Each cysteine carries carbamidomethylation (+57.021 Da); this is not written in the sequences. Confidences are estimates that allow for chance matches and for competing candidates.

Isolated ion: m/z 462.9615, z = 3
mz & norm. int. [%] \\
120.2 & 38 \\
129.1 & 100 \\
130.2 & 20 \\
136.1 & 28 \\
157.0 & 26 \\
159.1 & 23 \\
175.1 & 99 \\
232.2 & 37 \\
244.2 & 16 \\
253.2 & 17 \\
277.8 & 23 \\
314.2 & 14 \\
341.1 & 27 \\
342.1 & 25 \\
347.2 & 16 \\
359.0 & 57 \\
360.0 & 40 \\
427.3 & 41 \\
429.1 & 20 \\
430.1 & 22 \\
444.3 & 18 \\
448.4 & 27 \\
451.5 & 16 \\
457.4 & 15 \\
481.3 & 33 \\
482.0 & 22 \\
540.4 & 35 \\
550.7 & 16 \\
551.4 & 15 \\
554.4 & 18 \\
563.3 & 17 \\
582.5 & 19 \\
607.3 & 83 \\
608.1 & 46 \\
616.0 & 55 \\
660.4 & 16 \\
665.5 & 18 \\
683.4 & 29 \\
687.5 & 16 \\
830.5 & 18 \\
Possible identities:
  GVLRGVTFLLRR: near certain
Modified residues: none
Formula: C63H111N21O14
Matched intensity: 46%
Protein match: Alpha-1B-glycoprotein (A1BG, P04217)
Protein positions: 141-152
Organism: Homo sapiens
Neutral mass: 1385.863 Da
Order not fixed by the main ion series: G1-V2, L3-R4, G5-V6, L10-R11
Fragment assignments: 129.1 a2 | 175.1 y1 | 607.3 b11^2 | 616.0 y10^2 | 120.2 Imm-F | 481.3 y8^2 | 683.4 b7 | 157.0 b2 | 582.5 b6 | 444.3 y3 | 665.5 y11^2 or b7-H2O | 830.5 b8 | 687.5 y5-NH3 | 314.2 y2-NH3

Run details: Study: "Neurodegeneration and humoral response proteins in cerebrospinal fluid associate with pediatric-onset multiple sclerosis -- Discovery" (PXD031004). The biological source of the sample is Homo sapiens. Conditions of this sample: material: cerebrospinal fluid; time: first demyelinating attack. Protease: trypsin. MS used: Orbitrap Fusion. Fragment m/z values are accurate only to about 0.5.